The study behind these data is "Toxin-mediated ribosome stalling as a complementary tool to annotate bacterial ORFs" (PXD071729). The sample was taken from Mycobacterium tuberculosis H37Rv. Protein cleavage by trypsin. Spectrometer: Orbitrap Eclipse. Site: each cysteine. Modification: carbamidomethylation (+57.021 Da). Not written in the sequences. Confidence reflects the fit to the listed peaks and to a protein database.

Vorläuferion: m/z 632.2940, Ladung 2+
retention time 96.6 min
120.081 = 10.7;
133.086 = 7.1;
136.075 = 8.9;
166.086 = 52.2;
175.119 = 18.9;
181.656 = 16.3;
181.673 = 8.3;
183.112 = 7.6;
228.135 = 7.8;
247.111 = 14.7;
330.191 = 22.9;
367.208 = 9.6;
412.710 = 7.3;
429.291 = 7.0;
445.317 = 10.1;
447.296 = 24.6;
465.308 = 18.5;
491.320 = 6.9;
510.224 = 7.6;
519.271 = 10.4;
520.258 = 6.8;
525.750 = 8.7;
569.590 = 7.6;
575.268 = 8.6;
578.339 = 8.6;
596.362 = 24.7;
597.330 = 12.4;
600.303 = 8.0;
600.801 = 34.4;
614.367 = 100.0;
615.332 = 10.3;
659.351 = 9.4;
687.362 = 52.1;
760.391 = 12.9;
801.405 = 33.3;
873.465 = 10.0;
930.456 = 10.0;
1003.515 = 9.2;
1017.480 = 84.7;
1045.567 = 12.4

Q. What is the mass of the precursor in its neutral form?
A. 1262.573 Da, where the mass equals 2 times (m/z − 1.00728).

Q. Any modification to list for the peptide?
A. Yes, it carries oxidation on M2.

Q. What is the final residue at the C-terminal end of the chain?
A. Arginine, i.e. R.

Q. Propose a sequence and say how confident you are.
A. VM[Oxidation]SENPACIAR (0.99)

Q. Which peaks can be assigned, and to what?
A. 175.119: y1 | 519.271: y4 | 687.362: y6 | 801.405: y7 | 930.456: y8 | 1017.480: y9 | 247.111: b2 | 183.112: b2-CH4SO

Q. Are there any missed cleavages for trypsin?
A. Count: 0.

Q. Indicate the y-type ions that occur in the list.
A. y1, y4, y6, y7, y8 and y9.

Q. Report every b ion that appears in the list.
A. b2.